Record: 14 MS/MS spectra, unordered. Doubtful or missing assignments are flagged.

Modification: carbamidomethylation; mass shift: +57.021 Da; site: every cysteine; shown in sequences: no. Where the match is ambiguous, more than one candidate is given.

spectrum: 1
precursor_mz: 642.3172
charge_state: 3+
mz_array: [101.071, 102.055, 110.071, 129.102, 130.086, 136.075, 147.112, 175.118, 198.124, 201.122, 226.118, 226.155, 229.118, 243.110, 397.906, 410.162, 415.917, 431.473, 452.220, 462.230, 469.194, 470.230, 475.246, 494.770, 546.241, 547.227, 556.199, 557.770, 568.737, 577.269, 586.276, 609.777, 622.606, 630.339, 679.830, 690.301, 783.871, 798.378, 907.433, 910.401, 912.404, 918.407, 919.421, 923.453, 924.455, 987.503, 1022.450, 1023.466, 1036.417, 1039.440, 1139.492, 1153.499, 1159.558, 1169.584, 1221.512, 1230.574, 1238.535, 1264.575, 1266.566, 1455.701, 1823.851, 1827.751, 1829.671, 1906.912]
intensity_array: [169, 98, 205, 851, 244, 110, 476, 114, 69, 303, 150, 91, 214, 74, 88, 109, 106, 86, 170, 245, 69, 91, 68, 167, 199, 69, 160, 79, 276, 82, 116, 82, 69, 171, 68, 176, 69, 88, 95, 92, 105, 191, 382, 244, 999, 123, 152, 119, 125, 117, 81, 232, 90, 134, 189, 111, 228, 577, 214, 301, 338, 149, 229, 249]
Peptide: QGGVQPQAGDGAQTPKEEK (0.90)
Fragment annotation: y1 (147.11); y5 (630.34); y9 (987.50); y11 (1159.56); y12 (1230.57); y13^2 (679.83); y14 (1455.70); b3 (243.11); b5 (470.23); y1-H2O (129.10); y1-NH3 (130.09); y15-NH3^2 (783.87); b5-H2O (452.22); a1 (101.07); imm(E) (102.06)

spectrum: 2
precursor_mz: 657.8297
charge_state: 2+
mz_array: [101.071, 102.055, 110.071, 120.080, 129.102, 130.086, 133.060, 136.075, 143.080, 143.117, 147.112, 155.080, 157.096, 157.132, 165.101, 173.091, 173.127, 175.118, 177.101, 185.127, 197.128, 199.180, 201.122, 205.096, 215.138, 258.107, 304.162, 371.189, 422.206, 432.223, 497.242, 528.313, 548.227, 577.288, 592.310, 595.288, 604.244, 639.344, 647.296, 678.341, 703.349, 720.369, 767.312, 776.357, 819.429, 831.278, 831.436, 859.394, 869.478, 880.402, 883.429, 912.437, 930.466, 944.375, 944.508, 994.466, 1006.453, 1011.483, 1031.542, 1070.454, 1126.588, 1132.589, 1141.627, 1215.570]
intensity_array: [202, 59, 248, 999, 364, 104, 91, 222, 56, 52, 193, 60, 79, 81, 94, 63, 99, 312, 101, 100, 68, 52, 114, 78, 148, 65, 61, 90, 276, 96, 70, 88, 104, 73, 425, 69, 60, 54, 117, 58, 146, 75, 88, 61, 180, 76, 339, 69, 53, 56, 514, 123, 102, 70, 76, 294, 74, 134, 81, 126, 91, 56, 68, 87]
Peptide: VGFQYQGIM[+15.9949]QK (0.99)
Fragment annotation: y1 (147.11); y3 (422.21); y5 (592.31); y6 (720.37); y7 (883.43); y8 (1011.48); y10 (1215.57); b2 (157.10); b3 (304.16); b4 (432.22); b5 (595.29); y1-NH3 (130.09); y5-CH4SO (528.31); y6-NH3 (703.35); y7-CH4SO (819.43); y8-NH3 (994.47); a2 (129.10); internal GF-CO (177.10); internal GF (205.10); imm(Q) (101.07); imm(F) (120.08); imm(Y) (136.08)

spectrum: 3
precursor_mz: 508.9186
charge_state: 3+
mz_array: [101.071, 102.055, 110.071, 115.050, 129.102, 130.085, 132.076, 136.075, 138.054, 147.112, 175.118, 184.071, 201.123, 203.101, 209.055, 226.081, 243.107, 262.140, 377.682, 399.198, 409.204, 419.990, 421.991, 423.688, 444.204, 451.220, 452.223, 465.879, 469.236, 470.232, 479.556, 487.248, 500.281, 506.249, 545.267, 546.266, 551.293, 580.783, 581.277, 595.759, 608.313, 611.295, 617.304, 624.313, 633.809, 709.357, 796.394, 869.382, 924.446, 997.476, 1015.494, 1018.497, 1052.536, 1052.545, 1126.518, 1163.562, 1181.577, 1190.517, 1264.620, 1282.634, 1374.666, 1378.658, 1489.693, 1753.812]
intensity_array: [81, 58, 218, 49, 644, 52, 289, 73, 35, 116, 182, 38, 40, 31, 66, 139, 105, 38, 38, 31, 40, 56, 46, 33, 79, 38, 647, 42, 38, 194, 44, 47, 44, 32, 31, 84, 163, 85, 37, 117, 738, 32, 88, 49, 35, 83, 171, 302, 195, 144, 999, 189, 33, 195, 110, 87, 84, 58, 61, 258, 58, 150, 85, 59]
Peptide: NQTEKQSTGVYNR (0.99)
Fragment annotation: y1 (175.12); y3 (452.22); y4 (551.29); y5 (608.31); y6 (709.36); y7 (796.39); y8 (924.45); y9 (1052.55); y10 (1181.58); y11 (1282.63); b2 (243.11); y10-H2O (1163.56); y11-H2O (1264.62); b2-NH3 (226.08); internal QTEK (487.25); imm(Q) (101.07); imm(E) (102.06); imm(Y) (136.08)

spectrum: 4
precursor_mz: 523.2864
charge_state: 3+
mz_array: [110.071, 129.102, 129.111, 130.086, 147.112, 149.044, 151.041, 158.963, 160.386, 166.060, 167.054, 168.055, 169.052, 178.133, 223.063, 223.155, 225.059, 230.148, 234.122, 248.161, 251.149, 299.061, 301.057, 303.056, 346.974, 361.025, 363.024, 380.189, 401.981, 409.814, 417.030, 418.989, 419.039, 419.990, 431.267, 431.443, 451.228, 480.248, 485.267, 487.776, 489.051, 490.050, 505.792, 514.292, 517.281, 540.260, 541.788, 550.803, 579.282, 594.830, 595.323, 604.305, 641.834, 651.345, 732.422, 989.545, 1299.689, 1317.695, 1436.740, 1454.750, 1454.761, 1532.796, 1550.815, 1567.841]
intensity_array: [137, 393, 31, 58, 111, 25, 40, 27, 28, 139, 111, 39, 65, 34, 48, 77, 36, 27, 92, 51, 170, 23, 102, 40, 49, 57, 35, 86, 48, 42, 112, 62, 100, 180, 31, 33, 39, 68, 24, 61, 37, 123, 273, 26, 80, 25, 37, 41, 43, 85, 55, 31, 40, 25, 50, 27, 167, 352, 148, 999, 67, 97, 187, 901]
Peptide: LHEAQEKNEKLTK (0.99)
Fragment annotation: y1 (147.11); y2 (248.16); y6 (732.42); y10^2 (594.83); y11 (1317.70); y12 (1454.76); b2 (251.15); b3 (380.19); b4 (451.23); b5 (579.28); b9^2 (540.26); b10^2 (604.31); y1-H2O (129.10); y1-NH3 (130.09); y2-H2O (230.15); y9-NH3^2 (550.80); y11-H2O (1299.69); y12-H2O (1436.74); a2 (223.16); parent-H2O^3 (517.28); parent (1567.84); internal NEKL (485.27); imm(H) (110.07)

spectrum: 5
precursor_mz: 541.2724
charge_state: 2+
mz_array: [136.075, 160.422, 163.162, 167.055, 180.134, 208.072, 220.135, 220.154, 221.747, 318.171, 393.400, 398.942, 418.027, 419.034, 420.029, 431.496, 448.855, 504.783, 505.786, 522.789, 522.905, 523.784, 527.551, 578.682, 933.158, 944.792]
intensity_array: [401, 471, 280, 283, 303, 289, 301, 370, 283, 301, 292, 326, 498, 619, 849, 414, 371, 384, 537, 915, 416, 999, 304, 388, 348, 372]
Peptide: LQFSKCEVA (0.60); or something else (0.40)
Fragment annotation: y3 (318.17)

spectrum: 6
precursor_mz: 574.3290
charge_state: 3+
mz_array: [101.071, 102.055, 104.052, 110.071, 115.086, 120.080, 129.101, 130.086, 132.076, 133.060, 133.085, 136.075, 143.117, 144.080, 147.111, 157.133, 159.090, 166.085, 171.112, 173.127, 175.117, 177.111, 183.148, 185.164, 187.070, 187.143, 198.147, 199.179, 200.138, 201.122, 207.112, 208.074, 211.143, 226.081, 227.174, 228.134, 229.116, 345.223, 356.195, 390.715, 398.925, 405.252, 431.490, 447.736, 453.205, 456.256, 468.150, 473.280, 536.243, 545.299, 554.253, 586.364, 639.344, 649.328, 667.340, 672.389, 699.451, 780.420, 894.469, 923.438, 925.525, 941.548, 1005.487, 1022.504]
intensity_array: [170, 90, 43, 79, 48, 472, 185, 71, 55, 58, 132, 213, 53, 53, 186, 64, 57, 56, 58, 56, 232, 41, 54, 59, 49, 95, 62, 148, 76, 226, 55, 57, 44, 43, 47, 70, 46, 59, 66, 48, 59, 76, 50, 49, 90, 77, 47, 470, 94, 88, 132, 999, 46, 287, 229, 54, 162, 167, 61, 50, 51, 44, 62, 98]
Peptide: DSHLTLLNQLLQGLR (0.99)
Fragment annotation: y1 (175.12); y3 (345.22); y4 (473.28); y5 (586.36); y6 (699.45); y8 (941.55); b4 (453.21); b5 (554.25); b6 (667.34); b7 (780.42); b7^2 (390.72); b8 (894.47); b8^2 (447.74); y4-NH3 (456.26); b5-H2O (536.24); b6-H2O (649.33); b9-NH3 (1005.49); a6 (639.34); internal GL-CO (143.12); internal GL (171.11); internal LL-CO (199.18); internal LN-CO (200.14); internal LL (227.17); internal LN (228.13); imm(Q) (101.07); imm(H) (110.07)

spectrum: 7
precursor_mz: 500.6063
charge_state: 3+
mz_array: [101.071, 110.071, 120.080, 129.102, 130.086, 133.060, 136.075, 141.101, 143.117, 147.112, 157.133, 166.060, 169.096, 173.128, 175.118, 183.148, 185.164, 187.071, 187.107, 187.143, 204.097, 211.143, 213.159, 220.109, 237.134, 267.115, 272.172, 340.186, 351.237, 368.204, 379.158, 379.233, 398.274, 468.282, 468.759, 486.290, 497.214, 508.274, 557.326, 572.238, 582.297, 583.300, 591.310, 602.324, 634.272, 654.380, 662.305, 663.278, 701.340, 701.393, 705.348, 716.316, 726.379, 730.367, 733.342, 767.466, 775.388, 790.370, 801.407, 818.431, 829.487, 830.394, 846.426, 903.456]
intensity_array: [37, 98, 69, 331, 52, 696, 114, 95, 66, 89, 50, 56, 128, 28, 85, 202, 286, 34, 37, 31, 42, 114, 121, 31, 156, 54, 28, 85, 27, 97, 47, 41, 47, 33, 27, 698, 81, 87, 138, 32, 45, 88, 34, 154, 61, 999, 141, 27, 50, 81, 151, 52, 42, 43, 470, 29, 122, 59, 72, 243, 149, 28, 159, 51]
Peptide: LGPISADSTTAPLEK (0.90)
Fragment annotation: y1 (147.11); y4 (486.29); y5 (557.33); b5 (468.28); y1-H2O (129.10); y1-NH3 (130.09); a2 (143.12)

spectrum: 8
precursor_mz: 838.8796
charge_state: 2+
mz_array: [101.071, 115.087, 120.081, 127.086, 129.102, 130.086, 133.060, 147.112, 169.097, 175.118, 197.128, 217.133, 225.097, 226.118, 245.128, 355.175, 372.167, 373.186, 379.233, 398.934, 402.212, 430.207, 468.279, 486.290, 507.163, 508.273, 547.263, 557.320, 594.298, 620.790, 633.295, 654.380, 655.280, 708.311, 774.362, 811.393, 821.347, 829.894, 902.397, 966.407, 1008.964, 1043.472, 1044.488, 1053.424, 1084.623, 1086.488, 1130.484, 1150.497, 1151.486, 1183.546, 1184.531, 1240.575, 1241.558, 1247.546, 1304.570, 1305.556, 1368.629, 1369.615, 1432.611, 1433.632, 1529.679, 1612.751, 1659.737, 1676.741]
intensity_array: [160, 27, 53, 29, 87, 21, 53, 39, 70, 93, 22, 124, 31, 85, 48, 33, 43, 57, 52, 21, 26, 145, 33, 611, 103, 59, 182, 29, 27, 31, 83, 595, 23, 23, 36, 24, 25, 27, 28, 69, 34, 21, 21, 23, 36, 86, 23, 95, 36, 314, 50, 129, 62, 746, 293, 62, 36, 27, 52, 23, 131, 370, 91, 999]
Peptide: FPQGPPSQM[+15.9949]GSPMGSR (0.99)
Fragment annotation: y1 (175.12); y5 (547.26); y9 (966.41); y11 (1150.50); y12 (1247.55); y13 (1304.57); y14 (1432.61); y15 (1529.68); b2 (245.13); b3 (373.19); b4 (430.21); b11 (1130.48); y11-CH4SO (1086.49); y12-CH4SO (1183.55); y13-CH4SO (1240.58); y14-CH4SO (1368.63); y14-NH3^2 (708.31); b3-H2O (355.18); a2 (217.13); a4 (402.21); parent (1676.74); imm(Q) (101.07); imm(F) (120.08)

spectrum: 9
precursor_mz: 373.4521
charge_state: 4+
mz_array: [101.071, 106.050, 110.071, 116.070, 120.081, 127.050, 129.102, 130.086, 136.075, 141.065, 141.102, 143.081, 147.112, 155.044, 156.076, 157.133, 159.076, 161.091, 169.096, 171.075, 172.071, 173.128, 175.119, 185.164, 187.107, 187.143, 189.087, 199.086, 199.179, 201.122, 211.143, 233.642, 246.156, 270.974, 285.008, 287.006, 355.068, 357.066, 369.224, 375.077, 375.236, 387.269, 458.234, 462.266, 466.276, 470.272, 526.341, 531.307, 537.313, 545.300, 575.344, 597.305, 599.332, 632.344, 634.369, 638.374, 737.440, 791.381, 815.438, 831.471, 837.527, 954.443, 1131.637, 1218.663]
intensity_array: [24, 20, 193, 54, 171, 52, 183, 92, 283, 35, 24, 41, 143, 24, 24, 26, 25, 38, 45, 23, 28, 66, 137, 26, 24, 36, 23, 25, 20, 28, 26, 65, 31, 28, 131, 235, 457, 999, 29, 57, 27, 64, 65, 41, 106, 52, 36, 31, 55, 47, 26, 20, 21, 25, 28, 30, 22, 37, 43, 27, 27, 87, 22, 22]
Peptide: GNTSGSHIVNHLVR (0.90)
Fragment annotation: y1 (175.12); y3 (387.27); y5 (638.37); y6 (737.44); y6^2 (369.22); y10 (1131.64); y11 (1218.66); b2 (172.07); b2-NH3 (155.04); imm(H) (110.07)

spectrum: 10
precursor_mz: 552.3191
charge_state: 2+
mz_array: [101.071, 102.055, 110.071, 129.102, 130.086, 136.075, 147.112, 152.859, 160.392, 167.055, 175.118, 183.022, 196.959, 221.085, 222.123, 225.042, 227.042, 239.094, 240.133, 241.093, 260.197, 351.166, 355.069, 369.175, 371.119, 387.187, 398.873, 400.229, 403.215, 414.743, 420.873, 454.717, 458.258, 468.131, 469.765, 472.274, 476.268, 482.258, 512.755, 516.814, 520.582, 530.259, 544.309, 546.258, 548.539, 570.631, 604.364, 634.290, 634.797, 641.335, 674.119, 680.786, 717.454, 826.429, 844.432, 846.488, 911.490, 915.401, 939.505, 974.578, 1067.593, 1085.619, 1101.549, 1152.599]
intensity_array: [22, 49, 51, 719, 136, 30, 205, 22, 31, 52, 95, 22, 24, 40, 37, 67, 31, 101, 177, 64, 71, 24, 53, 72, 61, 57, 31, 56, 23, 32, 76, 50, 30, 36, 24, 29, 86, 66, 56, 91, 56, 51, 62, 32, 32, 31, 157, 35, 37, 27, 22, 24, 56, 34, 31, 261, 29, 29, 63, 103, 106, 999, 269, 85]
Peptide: EKEIKSELK (0.99)
Fragment annotation: y1 (147.11); y2 (260.20); y4 (476.27); y5 (604.36); y6 (717.45); y7 (846.49); y8 (974.58); b3 (387.19); b7 (844.43); y1-H2O (129.10); y1-NH3 (130.09); y4-H2O (458.26); y7-H2O^2 (414.74); b2-H2O (240.13); b3-H2O (369.18); b4-H2O (482.26); b7-H2O (826.43); b8-H2O (939.51); a1 (102.06)

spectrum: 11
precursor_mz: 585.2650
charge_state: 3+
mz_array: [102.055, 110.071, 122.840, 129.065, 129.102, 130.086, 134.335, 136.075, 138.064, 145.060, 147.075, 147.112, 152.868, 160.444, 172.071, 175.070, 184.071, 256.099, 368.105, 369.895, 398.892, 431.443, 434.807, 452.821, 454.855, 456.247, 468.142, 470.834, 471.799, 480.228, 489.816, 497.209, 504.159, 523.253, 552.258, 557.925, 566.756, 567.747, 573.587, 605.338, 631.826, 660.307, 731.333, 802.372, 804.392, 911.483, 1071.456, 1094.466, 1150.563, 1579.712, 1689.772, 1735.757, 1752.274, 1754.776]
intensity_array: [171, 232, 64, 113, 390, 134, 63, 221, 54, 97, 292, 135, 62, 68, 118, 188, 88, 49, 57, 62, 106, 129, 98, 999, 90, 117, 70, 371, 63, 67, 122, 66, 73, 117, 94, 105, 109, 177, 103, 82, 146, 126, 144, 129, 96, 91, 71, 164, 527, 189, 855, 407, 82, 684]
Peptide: SSTSRPDAYEHTQM[+15.9949]K (0.90)
Fragment annotation: y1 (147.11); y4 (523.25); y5 (660.31); y13 (1579.71); b2 (175.07); b7 (731.33); b8 (802.37); b10 (1094.47); y1-H2O (129.10); y1-NH3 (130.09); a2 (147.08); imm(E) (102.06); imm(H) (110.07); imm(Y) (136.08)

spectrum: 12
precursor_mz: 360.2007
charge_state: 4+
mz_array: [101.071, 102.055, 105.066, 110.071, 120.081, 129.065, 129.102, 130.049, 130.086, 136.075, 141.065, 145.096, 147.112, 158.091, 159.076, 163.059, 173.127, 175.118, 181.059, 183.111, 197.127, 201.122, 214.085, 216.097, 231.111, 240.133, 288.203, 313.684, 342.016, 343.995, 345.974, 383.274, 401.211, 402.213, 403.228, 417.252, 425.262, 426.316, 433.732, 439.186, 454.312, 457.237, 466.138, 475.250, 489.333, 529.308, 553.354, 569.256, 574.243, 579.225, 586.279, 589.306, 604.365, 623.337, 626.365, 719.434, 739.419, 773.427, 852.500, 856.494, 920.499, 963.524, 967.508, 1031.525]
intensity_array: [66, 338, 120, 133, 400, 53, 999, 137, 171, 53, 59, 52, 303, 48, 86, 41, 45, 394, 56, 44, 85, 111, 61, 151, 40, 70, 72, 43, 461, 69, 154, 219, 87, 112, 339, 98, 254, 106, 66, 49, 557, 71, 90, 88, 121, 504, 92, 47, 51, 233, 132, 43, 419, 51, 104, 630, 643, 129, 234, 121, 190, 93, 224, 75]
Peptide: KQAEEIGEKLHR (0.99)
Fragment annotation: y1 (175.12); y3 (425.26); y4 (553.35); y6 (739.42); y7 (852.50); b4 (457.24); b5 (586.28); y1-NH3 (158.09); y8-H2O (963.52); b2-NH3 (240.13); b2-H2O^2 (120.08); b5-NH3 (569.26); imm(Q) (101.07); imm(E) (102.06); imm(H) (110.07)

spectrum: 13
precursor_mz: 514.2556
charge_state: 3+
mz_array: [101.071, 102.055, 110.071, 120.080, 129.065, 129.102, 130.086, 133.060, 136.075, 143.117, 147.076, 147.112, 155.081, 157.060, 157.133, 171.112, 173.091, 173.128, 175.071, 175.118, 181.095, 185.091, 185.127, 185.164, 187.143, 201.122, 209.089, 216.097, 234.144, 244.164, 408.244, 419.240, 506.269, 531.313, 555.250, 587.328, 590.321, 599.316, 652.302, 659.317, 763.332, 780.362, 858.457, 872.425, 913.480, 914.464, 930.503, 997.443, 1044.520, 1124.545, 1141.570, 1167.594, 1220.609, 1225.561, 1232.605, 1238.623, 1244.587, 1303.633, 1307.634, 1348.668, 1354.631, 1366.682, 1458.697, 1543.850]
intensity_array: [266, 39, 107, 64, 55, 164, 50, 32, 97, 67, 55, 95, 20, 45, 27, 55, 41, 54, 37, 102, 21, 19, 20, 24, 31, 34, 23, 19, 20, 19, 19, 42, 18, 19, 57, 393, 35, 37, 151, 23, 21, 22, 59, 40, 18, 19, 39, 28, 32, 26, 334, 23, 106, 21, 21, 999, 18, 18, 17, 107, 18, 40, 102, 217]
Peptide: SSQPPADRDPAPFR (0.99)
Fragment annotation: y1 (175.12); y3 (419.24); y5 (587.33); y7 (858.46); y9 (1044.52); y10 (1141.57); y11 (1238.62); y12 (1366.68); b2 (175.07); y10-NH3 (1124.55); y11-H2O (1220.61); y12-H2O (1348.67); b2-H2O (157.06); a2 (147.08); internal SQ (216.10); internal PADRD (555.25); internal PPADRD (652.30); imm(Q) (101.07); imm(F) (120.08)

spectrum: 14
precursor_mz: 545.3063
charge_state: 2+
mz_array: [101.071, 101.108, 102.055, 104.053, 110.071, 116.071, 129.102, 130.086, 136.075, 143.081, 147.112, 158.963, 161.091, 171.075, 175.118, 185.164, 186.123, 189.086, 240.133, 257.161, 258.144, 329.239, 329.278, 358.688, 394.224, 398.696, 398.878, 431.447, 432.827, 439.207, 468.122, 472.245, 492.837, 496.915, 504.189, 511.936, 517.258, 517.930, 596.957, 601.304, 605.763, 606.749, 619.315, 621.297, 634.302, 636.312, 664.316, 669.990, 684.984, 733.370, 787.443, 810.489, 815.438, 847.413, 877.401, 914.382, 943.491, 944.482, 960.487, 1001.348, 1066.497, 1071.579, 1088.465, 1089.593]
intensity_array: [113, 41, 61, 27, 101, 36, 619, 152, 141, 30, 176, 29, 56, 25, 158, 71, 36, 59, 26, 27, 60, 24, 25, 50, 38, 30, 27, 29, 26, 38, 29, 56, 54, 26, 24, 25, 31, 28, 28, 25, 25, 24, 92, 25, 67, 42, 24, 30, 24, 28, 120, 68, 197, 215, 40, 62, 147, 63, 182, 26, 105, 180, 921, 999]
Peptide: SLRDFNIPK (0.65); or SLRDFNPIK (0.05); or something else (0.30)
The peaks leave doubt about the order of one residue pair.
Fragment annotation under the best match: y1 (147.11); b4 (472.25); b5 (619.32); b6 (733.37); b8 (943.49); y1-H2O (129.10); y1-NH3 (130.09); y6-NH3^2 (358.69); b5-H2O (601.30); parent (1089.59); imm(K) (101.11)

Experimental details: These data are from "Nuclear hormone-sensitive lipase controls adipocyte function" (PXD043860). The sample analysed here came from Homo sapiens. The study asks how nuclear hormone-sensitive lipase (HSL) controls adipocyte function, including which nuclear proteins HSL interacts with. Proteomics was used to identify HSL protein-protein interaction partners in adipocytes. Protease used: trypsin. The experiment used Q Exactive as its mass spectrometer. Note that fragments of known charge are reported as if singly charged.